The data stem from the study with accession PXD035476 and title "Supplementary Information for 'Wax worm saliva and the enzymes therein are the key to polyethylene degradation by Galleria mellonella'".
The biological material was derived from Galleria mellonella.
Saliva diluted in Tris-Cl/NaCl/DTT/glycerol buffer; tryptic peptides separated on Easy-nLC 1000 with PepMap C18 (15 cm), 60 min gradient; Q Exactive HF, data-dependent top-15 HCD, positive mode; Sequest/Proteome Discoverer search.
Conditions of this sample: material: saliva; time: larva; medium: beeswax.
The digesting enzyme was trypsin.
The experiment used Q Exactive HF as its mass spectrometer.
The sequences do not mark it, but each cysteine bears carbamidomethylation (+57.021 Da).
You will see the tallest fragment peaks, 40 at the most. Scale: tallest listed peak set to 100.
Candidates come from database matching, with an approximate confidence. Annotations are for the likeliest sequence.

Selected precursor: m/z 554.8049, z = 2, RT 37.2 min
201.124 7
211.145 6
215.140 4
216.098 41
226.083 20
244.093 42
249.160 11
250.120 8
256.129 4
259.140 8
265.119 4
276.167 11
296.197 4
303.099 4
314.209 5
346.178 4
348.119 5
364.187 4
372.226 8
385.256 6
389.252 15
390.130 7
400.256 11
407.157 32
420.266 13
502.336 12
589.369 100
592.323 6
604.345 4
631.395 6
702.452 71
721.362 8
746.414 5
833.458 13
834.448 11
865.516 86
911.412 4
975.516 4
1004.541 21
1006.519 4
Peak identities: y2 +TR at 276.167, y3 +L at 389.252, y4 +I at 502.336, y5 +S at 589.369, y6 +I at 702.452, y7 +Y at 865.516, b2 +NE at 244.093, b3 +Y at 407.157, y2-NH3 at 259.140, y3-NH3 at 372.226, b2-H2O at 226.083, b3-NH3 at 390.130, a2 at 216.098, internal-IS at 201.124, internal-LT at 215.140, internal-ISI-H2O at 296.197, internal-ISI at 314.209, internal-YIS-H2O at 346.178, internal-YIS at 364.187
Candidates:
* NEYISILTR [99%]
Modifications: none
Molecular formula: C49H81N13O16
Monoisotopic mass: 1107.5924 Da
Precursor error: +2.5 ppm
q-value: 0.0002
Protein's organism: Galleria mellonella
Precursor neutral mass: 1107.595 Da
Order taken from the database: N1-E2, T8-R9